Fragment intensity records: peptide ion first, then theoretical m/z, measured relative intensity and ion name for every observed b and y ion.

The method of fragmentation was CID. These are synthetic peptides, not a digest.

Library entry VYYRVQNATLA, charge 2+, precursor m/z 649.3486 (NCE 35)
203.14,78 [y2]
304.19,78 [y3]
375.22,67 [y4]
426.20,22 [b3]
489.27,78 [y5]
497.76,33 [b8++]
548.28,322 [b9++]
582.30,178 [b4]
599.81,67 [y10++]
604.82,999 [b10++]
617.33,155 [y6]
681.37,55 [b5]
716.39,33 [y7]
809.43,233 [b6]
872.49,22 [y8]
923.47,133 [b7]
994.51,233 [b8]
1035.56,89 [y9]
1095.56,411 [b9]

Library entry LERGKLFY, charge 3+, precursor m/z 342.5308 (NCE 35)
182.08,280 [y1]
243.13,30 [b2]
314.18,20 [y5++]
329.15,40 [y2]
349.22,20 [b6++]
392.23,200 [y6++]
422.76,789 [b7++]
456.75,999 [y7++]
584.35,40 [b5]

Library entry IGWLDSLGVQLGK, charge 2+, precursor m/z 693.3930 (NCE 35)
204.13,40 [y2]
317.22,130 [y3]
357.19,340 [b3]
357.73,30 [y7++]
445.28,310 [y4]
470.28,160 [b4]
544.35,130 [y5]
585.30,260 [b5]
601.37,799 [y6]
608.34,430 [y11++]
636.85,60 [y12++]
672.34,120 [b6]
714.45,240 [y7]
785.42,280 [b7]
801.48,450 [y8]
842.44,70 [b8]
916.51,999 [y9]
941.51,220 [b9]
1029.59,460 [y10]
1069.57,130 [b10]
1182.65,240 [b11]
1215.67,30 [y11]
1239.67,40 [b12]
1272.69,60 [y12]

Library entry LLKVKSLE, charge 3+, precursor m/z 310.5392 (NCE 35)
148.06,236 [y1]
227.18,166 [b2]
227.67,28 [b4++]
288.17,28 [y5++]
291.72,83 [b5++]
335.24,28 [b6++]
352.22,236 [y6++]
391.78,583 [b7++]
408.76,999 [y7++]
476.27,14 [y4]
575.34,28 [y5]
669.47,14 [b6]

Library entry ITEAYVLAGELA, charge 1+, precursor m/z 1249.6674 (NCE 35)
573.32,20 [y6]
677.35,50 [b6]
790.43,100 [b7]
835.46,10 [y8]
861.47,270 [b8]
918.49,130 [b9]
1047.54,819 [b10]
1160.62,999 [b11]

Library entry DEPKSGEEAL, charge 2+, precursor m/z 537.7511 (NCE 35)
203.14,50 [y2]
245.08,360 [b2]
332.18,20 [y3]
342.13,20 [b3]
367.19,10 [y7++]
415.72,999 [y8++]
436.69,160 [b8++]
461.22,50 [y4]
470.22,20 [b4]
472.20,709 [b9++]
480.24,110 [y9++]
518.25,60 [y5]
605.28,40 [y6]
614.28,30 [b6]
733.37,10 [y7]
743.32,40 [b7]
830.43,959 [y8]
872.36,160 [b8]
943.40,300 [b9]
959.47,20 [y9]

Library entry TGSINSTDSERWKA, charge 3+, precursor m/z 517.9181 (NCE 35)
159.08,40 [b2]
218.15,10 [y2]
246.11,40 [b3]
280.67,20 [y4++]
359.19,10 [b4]
388.71,110 [y6++]
404.23,30 [y3]
446.22,40 [y7++]
473.24,80 [b5]
496.74,210 [y8++]
540.26,140 [y9++]
560.27,10 [b6]
597.28,529 [y10++]
653.82,460 [y11++]
661.32,10 [b7]
667.80,30 [b12++]
689.37,30 [y5]
697.34,999 [y12++]
725.85,330 [y13++]
731.85,60 [b13++]
776.34,30 [b8]

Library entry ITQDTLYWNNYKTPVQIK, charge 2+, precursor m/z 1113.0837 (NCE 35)
388.26,219 [y3]
458.22,49 [b4]
487.32,73 [y4]
559.27,73 [b5]
584.38,999 [y5]
602.84,73 [y10++]
672.36,73 [b6]
685.42,634 [y6]
695.88,171 [y11++]
770.88,24 [b12++]
777.41,73 [y12++]
813.52,244 [y7]
833.95,97 [y13++]
835.42,244 [b7]
869.93,73 [b14++]
884.48,414 [y14++]
919.46,73 [b15++]
941.99,292 [y15++]
976.58,219 [y8]
1006.02,317 [y16++]
1021.50,146 [b8]
1040.03,341 [b17++]
1056.54,341 [y17++]
1090.63,804 [y9]
1135.54,49 [b9]
1204.67,926 [y10]
1249.58,73 [b10]
1390.75,853 [y11]
1412.65,414 [b11]
1540.74,122 [b12]
1553.81,755 [y12]
1641.79,609 [b13]
1666.90,122 [y13]
1767.94,49 [y14]
1837.91,268 [b15]
1882.97,49 [y15]
1965.97,73 [b16]